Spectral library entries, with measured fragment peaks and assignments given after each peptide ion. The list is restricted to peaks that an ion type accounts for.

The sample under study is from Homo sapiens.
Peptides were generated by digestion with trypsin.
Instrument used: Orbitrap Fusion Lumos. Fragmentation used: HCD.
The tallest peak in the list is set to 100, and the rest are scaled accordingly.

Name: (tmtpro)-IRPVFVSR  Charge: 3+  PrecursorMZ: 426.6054
112.0872 14 R-NH3 immonium
120.0810 22 F immonium
157.1084 4 y1-H2O
158.0926 20 y1-NH3
169.1337 20 internal PV-CO
175.1190 62 y1
197.1285 10 internal PV
219.1493 9 internal VF-CO
245.1246 21 y2-NH3
247.1443 5 internal VF
262.1511 10 y2
287.7037 15 b2++
305.2146 8 whole tag
327.7169 5 b3-NH3++
344.1963 19 y3-NH3
352.7082 4 y6++
361.2196 14 y3
385.7645 8 b4++
390.3040 7 a1
418.2989 18 b1
422.2460 6 y7-NH3++
459.2984 14 b5++
490.2780 4 y4-H2O
491.2607 5 y4-NH3
508.2877 48 y4
508.8324 7 b6++
557.3732 35 b2-NH3
607.3560 20 y5
686.3979 8 y6-H2O
687.3840 8 y6-NH3
704.4086 100 y6
753.4946 4 b4-NH3
843.4824 27 y7-NH3
Conf.: 99%

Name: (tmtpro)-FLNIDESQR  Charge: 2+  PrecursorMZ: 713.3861
120.0809 5 F immonium
158.0925 4 y1-NH3
175.1189 30 y1
286.1509 7 y2-NH3
303.1777 6 y2
305.2145 10 whole tag
373.1832 7 y3-NH3
390.2094 37 y3
424.2881 11 a1
452.2831 30 b1
501.2418 8 y4-H2O
502.2248 3 y4-NH3
519.2519 100 y4
537.3722 3 a2
565.3668 16 b2
617.2534 4 y5-NH3
634.2790 9 y5
679.4099 29 b3
704.3805 8 precursor-H2O++
704.8745 11 precursor-NH3++
747.3629 7 y6
764.4988 5 a4
792.4936 12 b4
844.3789 7 y7-NH3
861.4048 14 y7
907.5200 44 b5
974.4883 28 y8
1008.5668 5 a6
1036.5620 16 b6
1105.5839 3 b7-H2O
1123.5923 7 b7
Conf.: 99%

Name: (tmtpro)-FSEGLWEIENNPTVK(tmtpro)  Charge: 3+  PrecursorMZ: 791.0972
120.0810 4 F immonium
159.0917 50 W immonium
171.1128 5 internal GL
181.0970 4 internal PT-H2O
199.1075 5 internal PT
215.1390 7 internal EI-CO
243.1337 7 internal EI
244.0926 4 internal EN
305.2145 10 whole tag
316.1289 15 internal WE
374.7482 15 y4++
451.3201 71 y1
452.2829 11 b1
539.3148 7 b2
550.3883 31 y2
651.4357 19 y3
668.3571 10 b3
725.3785 31 b4
730.4805 4 y4-H2O
748.4883 71 y4
810.4683 12 a5
838.4622 100 b5
862.5305 6 y5
976.5718 6 y6
996.5442 4 a6
1024.5372 26 b6
1088.5969 3 y7-NH3
1125.5873 4 a7
1153.5825 44 b7
1266.6626 8 b8
1395.7094 6 b9
1396.7098 8 b9 isotope
1509.7511 5 b10
Conf.: 99%

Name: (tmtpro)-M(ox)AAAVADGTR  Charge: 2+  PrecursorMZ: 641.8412
158.0926 1 y1-NH3
175.1190 4 y1
259.1404 1 y2-NH3
305.2147 1 whole tag
316.1617 1 y3-NH3
333.1882 31 y3
452.2509 1 b1
459.2894 1 b2-CH4SO
530.3269 1 b3-CH4SO
594.3246 1 b3
601.3639 3 b4-CH4SO
609.8421 100 precursor-CH4SO++
665.3619 2 b4
689.3581 1 y7
700.4318 3 b5-CH4SO
760.3948 2 y8
764.4302 2 b5
771.4688 1 b6-CH4SO
831.4318 5 y9
886.4960 9 b7-CH4SO
950.4938 3 b7
989.5128 2 b8-H2O
Conf.: 99%